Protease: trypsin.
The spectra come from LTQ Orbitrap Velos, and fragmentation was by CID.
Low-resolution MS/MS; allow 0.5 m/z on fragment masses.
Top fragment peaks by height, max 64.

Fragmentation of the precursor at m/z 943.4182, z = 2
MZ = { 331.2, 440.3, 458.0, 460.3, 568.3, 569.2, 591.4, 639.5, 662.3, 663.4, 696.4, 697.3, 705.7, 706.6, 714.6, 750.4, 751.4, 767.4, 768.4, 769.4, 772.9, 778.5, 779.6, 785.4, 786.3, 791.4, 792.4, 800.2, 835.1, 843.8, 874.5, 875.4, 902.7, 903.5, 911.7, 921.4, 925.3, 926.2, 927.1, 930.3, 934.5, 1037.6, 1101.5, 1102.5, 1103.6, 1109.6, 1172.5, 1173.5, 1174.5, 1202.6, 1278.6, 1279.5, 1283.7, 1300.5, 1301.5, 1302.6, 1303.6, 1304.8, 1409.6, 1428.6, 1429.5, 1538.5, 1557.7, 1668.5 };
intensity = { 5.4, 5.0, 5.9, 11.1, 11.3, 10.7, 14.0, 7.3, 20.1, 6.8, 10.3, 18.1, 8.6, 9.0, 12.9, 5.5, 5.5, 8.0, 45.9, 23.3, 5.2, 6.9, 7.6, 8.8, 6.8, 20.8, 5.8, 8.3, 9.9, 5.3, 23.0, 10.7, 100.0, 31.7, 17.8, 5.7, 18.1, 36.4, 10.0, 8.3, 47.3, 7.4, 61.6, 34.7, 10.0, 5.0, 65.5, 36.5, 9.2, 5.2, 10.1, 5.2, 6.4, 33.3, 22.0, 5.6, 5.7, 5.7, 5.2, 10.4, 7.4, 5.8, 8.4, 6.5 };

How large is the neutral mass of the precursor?
1884.822 Da; that is (m/z − 1.00728) times 2.

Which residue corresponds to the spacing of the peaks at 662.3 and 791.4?
Between the peaks lies a gap of 129.1, matching glutamate (E), for which the residue mass is 129.0.

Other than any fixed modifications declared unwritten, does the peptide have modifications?
Yes; oxidation on M9.

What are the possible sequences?
QAEEQQAYM(ox)EAMELAK (99%)

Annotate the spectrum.
331.2	y3
440.3	b4-H2O
460.3	y4
568.3	b5-H2O
591.4	y5
662.3	y6
663.4	y6 isotope
696.4	b6-H2O
697.3	b6-NH3
767.4	b7-H2O
768.4	b7-NH3
769.4	b7-NH3 isotope
779.6	y13++
785.4	b7
791.4	y7
792.4	y7 isotope
843.8	y14++
921.4	y8-NH3
934.5	precursor-H2O++
1101.5	y9
1102.5	y9 isotope
1172.5	y10
1173.5	y10 isotope
1283.7	y11-NH3
1300.5	y11
1301.5	y11 isotope
1409.6	b12-NH3
1428.6	y12
1429.5	y12 isotope
1538.5	b13-NH3
1557.7	y13